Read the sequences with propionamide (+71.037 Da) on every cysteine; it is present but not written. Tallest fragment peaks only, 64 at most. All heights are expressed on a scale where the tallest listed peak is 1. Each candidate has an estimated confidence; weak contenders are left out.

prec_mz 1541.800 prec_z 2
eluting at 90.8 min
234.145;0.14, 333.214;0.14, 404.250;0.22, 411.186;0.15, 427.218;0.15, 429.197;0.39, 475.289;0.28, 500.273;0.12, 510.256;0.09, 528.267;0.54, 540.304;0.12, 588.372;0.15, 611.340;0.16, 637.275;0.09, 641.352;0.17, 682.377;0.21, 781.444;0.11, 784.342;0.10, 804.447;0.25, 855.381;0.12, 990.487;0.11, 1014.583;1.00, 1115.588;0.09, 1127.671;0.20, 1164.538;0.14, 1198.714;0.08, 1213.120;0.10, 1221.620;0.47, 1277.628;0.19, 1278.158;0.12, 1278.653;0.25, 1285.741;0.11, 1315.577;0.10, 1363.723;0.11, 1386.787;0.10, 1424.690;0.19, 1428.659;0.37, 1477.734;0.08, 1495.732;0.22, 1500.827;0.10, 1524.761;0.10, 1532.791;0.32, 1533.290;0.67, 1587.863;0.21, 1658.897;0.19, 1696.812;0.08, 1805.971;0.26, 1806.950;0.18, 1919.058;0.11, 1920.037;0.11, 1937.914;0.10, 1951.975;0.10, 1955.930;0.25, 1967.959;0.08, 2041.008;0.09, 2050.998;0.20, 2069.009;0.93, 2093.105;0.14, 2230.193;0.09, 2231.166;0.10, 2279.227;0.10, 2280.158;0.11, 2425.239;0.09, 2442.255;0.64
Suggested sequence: EVEAVIPDHCIFASNTSALPISEIAAVSK
Match confidence: firm, 99%
Not ruled out: none
Modifications: only the fixed ones; Calculated monoisotopic mass: 3081.5693 Da; Matched intensity: 85%; Bond coverage: 21 of 28; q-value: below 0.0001; Order not shown by the fragments: E1-A4, P7-D8, P20-I21, S22-E23, S28-K29
Fragment matches:
y2 234.145
y3 333.214
y4 404.250
b4-H2O 411.186
internal PISE 427.218
b4 429.197
y5 475.289
a5 500.273
b5-H2O 510.256
b5 528.267
internal PISEI 540.304
y6 588.372
internal PISEIA 611.340
internal PDHCI 637.275
b6 641.352
internal PDHCIF 784.342
y8 804.447
b9 990.487
y10 1014.583
y21++ 1115.588
y11 1127.671
b10 1164.538
y12 1198.714
y23-NH3++ 1213.120
y23++ 1221.620
b11 1277.628
y24++ 1278.158
y24++ iso1 1278.653
y13 1285.741
y14 1386.787
b12 1424.690
b13-H2O 1477.734
b13 1495.732
y15 1500.827
parent-H2O++ 1532.791
parent-NH3++ 1533.290
y16 1587.863
y17 1658.897
b15 1696.812
y18 1805.971
y19 1919.058
b18-H2O 1937.914
b18 1955.930
a19 2041.008
b19-H2O 2050.998
b19 2069.009
y20 2093.105
y23-NH3 2425.239
y23 2442.255

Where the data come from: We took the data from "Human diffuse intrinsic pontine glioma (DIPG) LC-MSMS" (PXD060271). Sample origin: Homo sapiens. Digestion was done with trypsin. Instrument: Q Exactive HF, HCD.